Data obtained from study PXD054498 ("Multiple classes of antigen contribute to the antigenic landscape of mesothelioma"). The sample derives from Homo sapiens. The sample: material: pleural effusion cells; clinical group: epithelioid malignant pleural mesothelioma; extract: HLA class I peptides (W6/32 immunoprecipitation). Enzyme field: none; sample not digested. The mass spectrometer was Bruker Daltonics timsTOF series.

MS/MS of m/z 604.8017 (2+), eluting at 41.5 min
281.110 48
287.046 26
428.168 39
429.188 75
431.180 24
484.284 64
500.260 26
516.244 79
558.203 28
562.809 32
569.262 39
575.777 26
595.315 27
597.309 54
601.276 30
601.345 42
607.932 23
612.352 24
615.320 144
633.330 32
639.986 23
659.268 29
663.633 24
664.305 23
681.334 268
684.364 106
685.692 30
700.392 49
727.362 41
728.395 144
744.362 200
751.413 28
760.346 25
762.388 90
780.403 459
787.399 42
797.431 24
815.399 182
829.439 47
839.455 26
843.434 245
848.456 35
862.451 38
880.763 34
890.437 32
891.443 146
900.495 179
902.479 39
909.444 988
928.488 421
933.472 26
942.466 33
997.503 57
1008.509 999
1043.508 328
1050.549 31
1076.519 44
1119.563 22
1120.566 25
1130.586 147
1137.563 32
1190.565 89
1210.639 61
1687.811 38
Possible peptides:
1. AEVEVRMIDF (very high, 99%)
Calculated mass: 1207.5907 Da; Backbone bonds with an ion: 9 of 9; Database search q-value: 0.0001; Protein: Inositol polyphosphate multikinase (IPMK, Q8NFU5); Species: Homo sapiens; Neutral mass: 1207.589 Da
Annotation:
281.110 48 y2
287.046 26 ?
428.168 39 ?
429.188 75 b4
431.180 24 ?
484.284 64 internal VEVR
500.260 26 ?
516.244 79 ?
558.203 28 ?
562.809 32 ?
569.262 39 ?
575.777 26 ?
595.315 27 ?
597.309 54 ?
601.276 30 ?
601.345 42 ?
607.932 23 ?
612.352 24 ?
615.320 144 ?
633.330 32 ?
639.986 23 ?
659.268 29 ?
663.633 24 ?
664.305 23 y5-NH3
681.334 268 y5
684.364 106 b6
685.692 30 ?
700.392 49 ?
727.362 41 ?
728.395 144 ?
744.362 200 ?
751.413 28 ?
760.346 25 ?
762.388 90 y6-H2O
780.403 459 y6
787.399 42 a7
797.431 24 ?
815.399 182 b7
829.439 47 ?
839.455 26 ?
843.434 245 ?
848.456 35 ?
862.451 38 ?
880.763 34 ?
890.437 32 ?
891.443 146 y7-H2O
900.495 179 a8
902.479 39 ?
909.444 988 y7
928.488 421 b8
933.472 26 ?
942.466 33 ?
997.503 57 ?
1008.509 999 y8
1043.508 328 b9
1050.549 31 ?
1076.519 44 ?
1119.563 22 ?
1120.566 25 ?
1130.586 147 ?
1137.563 32 y9
1190.565 89 ?
1210.639 61 ?
1687.811 38 ?